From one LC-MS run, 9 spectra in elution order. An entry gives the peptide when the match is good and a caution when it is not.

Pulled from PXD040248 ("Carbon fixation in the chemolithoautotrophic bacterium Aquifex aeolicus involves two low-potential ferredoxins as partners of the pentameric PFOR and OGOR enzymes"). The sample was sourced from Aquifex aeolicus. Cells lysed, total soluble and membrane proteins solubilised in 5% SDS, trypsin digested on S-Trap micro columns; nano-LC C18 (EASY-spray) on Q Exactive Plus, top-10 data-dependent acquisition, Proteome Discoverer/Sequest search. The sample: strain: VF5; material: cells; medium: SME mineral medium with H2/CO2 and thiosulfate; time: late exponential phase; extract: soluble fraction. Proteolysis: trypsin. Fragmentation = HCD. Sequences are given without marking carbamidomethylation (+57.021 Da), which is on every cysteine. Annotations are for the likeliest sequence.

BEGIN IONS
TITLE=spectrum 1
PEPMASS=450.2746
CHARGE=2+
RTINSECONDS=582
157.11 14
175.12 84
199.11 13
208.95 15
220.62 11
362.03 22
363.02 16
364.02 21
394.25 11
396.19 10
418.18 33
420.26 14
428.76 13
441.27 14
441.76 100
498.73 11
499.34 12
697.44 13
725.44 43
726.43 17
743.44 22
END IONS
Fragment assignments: y1 +R = 175.12, y6 = 743.44, b4 = 499.34, b6 +PE = 725.44, y1-H2O = 157.11, prec-H2O²⁺ = 441.27, prec-NH3²⁺ = 441.76
Putative IDs:
#1 RLTKPER	40%
Neutral mass: 898.535 Da

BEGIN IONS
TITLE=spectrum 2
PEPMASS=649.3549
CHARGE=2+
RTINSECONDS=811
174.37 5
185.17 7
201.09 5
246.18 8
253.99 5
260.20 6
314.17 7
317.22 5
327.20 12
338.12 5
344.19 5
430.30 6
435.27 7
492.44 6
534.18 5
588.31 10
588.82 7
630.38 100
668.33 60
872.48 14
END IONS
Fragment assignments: -
Putative IDs: unidentified
Neutral mass: 1296.695 Da

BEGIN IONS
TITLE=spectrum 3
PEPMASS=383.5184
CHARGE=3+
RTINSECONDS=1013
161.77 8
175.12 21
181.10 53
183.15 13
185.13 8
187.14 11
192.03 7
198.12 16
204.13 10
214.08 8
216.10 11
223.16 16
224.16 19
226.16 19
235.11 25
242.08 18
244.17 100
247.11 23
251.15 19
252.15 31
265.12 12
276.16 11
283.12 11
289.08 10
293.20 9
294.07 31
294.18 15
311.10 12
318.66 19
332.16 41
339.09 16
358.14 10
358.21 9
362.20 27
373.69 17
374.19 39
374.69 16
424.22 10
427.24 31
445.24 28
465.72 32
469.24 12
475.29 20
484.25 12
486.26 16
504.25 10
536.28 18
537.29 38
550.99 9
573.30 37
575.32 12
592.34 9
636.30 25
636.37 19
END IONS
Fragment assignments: -
Putative IDs: no confident match
Neutral mass: 1147.533 Da

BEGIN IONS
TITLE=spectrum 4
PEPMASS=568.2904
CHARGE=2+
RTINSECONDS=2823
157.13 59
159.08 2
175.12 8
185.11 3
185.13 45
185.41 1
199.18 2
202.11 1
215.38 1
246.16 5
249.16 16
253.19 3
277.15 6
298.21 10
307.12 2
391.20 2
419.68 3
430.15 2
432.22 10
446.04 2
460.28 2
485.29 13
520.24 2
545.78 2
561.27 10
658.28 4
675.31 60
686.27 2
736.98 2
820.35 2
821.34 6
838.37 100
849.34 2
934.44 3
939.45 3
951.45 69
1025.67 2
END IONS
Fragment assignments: -
Putative IDs: unidentified
Neutral mass: 1134.566 Da

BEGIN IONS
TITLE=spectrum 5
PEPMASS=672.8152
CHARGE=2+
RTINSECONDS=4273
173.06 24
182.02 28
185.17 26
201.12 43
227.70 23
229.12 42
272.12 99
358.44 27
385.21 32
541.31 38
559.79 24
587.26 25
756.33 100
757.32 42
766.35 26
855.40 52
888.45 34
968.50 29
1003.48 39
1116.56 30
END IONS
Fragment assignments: -
Putative IDs: no confident match
Neutral mass: 1343.616 Da

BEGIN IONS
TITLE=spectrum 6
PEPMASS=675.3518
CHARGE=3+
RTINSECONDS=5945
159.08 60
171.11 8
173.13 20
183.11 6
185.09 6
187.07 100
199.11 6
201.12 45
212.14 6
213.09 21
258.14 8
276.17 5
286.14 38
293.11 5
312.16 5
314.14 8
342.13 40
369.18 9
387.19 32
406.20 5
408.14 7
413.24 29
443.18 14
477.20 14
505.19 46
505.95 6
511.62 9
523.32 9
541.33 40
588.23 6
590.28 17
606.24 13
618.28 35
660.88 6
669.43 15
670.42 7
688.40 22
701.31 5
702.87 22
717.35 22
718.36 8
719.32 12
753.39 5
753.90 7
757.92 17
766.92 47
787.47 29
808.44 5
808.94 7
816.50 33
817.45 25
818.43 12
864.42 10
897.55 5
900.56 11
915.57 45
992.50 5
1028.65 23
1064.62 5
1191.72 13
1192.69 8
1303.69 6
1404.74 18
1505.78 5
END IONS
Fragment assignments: -
Putative IDs: no reliable match
Neutral mass: 2023.034 Da

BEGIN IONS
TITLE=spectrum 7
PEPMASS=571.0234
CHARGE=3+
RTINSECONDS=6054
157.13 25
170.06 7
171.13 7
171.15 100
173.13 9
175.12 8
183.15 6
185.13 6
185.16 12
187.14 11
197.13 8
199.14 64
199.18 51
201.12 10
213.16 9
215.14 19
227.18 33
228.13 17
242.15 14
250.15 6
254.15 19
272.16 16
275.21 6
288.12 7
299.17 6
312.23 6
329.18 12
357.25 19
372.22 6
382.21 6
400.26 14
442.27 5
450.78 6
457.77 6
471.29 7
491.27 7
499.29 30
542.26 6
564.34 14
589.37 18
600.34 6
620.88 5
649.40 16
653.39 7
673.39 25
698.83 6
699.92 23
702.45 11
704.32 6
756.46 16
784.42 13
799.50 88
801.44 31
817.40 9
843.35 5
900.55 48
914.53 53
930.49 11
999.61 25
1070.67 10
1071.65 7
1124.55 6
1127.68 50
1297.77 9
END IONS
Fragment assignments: y2 +KK = 275.21, y6 = 589.37, y7 +L = 702.45, y8 +P = 799.50, y8²⁺ = 400.26, y9 +T = 900.55, y9²⁺ = 450.78, y10 +V = 999.61, y11 +A = 1070.67, y12 +G = 1127.68, y12²⁺ = 564.34, y13²⁺ +I = 620.88, y14 +G = 1297.77, y14²⁺ = 649.40, y15²⁺ +T = 699.92, y16²⁺ +I = 756.46, b2 +VV = 199.14, b3 +I = 312.23, y3-NH3 = 357.25, y9-NH3²⁺ = 442.27, a2 = 171.15, int(VT-CO) = 173.13, int(VI-CO) = 185.16, int(IT-CO) = 187.14, int(IT-H2O) = 197.13, int(VT) = 201.12, int(VI) = 213.16, int(IT) = 215.14, int(GIG) = 228.13, int(IGA) = 242.15, int(ITG-H2O) = 254.15, int(ITG) = 272.16, int(GIGA) = 299.17, int(TGIG) = 329.18
Putative IDs:
#1 VVITGIGAVTPLGTGVKK selected as M+1	90%
Calculated mass: 1709.0451 Da
Neutral mass: 1710.048 Da (M+1 peak)

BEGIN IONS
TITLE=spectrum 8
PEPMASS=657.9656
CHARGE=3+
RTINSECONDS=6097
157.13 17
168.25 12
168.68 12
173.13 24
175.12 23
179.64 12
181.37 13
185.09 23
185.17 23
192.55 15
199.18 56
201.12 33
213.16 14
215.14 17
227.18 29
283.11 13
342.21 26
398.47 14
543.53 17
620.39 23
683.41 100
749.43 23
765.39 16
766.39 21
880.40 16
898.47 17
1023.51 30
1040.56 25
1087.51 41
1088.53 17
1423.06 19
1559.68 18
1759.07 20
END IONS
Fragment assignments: -
Putative IDs: unknown
Neutral mass: 1970.875 Da

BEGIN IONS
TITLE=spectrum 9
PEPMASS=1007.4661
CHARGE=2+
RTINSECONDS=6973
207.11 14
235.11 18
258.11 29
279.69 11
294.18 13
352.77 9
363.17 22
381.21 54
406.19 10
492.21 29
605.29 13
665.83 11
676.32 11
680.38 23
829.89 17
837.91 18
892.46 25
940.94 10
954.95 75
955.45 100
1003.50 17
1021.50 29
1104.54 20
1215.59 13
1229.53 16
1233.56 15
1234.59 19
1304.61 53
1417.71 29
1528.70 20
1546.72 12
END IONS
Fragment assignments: -
Putative IDs: not identified
Neutral mass: 2012.918 Da